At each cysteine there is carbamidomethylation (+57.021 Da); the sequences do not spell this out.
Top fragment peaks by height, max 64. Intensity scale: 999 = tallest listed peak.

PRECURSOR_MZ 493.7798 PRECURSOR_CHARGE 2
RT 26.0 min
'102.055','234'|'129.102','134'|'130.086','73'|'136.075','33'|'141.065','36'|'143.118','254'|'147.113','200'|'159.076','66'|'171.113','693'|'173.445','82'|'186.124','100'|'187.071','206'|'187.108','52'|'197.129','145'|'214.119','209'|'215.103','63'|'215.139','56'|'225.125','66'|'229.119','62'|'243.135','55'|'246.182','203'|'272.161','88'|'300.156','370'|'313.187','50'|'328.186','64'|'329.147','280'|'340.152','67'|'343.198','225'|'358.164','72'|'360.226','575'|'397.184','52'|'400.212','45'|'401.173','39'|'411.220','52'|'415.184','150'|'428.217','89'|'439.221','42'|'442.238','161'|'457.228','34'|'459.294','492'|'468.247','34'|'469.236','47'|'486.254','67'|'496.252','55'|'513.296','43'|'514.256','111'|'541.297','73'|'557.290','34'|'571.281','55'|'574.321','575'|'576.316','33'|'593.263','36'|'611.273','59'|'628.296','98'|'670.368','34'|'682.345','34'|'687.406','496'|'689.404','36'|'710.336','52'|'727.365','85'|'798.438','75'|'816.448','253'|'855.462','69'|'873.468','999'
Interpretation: LGELDVNVK, very high
Mods: none | Elemental formula: C43H75N11O15 | Precursor error: +0.6 ppm | Matched intensity: 83% | Bonds covered: 8 of 8 | Protein: N-acetylglucosamine-6-phosphate deacetylase (nagA, D5RCG4) | Position in protein: 292-300 | Taxon: Fusobacterium nucleatum | Measured neutral mass: 985.545 Da | Order taken from the database: none
Matched peaks:
y1: 147.113
y2: 246.182
y3: 360.226
y4: 459.294
y5: 574.321
y6: 687.406
y7: 816.448
y8: 873.468
b2: 171.113
b3: 300.156
y1-H2O: 129.102
y1-NH3: 130.086
y3-NH3: 343.198
y5-NH3: 557.290
y7-H2O: 798.438
y7-NH3²⁺: 400.212
y8-H2O: 855.462
a2: 143.118
a3: 272.161
int. GE-CO: 159.076
int. VN-CO: 186.124
int. GE: 187.071
int. DV-CO: 187.108
int. VN: 214.119
int. DV: 215.103
int. EL-CO: 215.139
int. EL-H2O: 225.125
int. LD: 229.119
int. EL: 243.135
int. VNV: 313.187
int. LDV: 328.186
int. DVN: 329.147
int. ELD-H2O: 340.152
int. ELD: 358.164
int. GELD: 415.184
int. DVNV: 428.217
int. ELDV: 457.228
immonium E: 102.055

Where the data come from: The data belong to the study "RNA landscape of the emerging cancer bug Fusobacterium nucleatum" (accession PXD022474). Organism: Fusobacterium nucleatum subsp. nucleatum ATCC 23726. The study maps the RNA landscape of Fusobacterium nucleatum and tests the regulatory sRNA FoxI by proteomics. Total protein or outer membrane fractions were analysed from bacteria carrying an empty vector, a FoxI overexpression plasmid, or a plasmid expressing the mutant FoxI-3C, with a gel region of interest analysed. Sample conditions: strain: ATCC 23726. Proteolysis was carried out with trypsin. Data were collected with HCD fragmentation on Orbitrap Fusion.